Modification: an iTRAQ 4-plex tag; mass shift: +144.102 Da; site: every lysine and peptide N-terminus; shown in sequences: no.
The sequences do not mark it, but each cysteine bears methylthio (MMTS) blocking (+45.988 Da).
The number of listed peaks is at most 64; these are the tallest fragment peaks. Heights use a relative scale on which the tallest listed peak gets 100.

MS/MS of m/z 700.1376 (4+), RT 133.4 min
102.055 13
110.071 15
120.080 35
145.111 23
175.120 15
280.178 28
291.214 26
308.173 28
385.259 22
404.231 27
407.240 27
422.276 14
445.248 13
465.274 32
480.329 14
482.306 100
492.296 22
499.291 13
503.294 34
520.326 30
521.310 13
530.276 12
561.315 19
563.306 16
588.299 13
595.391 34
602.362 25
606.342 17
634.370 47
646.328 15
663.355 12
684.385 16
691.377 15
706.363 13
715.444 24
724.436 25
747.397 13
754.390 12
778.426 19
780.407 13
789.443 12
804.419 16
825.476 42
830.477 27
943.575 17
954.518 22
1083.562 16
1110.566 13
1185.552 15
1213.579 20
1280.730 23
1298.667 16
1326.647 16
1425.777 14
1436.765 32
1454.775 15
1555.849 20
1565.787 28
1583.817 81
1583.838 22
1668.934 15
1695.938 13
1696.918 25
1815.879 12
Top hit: ILHSRPGVFESSELFETEIPPLR
Assignment confidence: 0.99
Modifications: only the fixed ones; Mass error: +10.0 ppm; Cleavages seen: 12 of 22; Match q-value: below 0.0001; Protein's organism: Acidithiobacillus ferrooxidans; Neutral mass: 2796.521 Da; Order not fixed by the main ion series: I1-E10, P21-L22
Peak labels:
y1 175.120
y3 385.259
y4 482.306
y5 595.391
y6 724.436
y7 825.476
y8 954.518
b10 1280.730
b11 2+ 684.385
b12 1454.775
b13 1583.838
b14 1696.918
y4-NH3 465.274
y11-H2O 2+ 663.355
b12-H2O 1436.765
immonium E 102.055
immonium H 110.071
immonium F 120.080
tag ion 145.111

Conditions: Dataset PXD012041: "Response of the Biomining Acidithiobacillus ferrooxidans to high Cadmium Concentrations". The sample under study is from Acidithiobacillus ferrooxidans ATCC 53993. The proteins underwent trypsin digestion. The instrument used was TripleTOF 5600.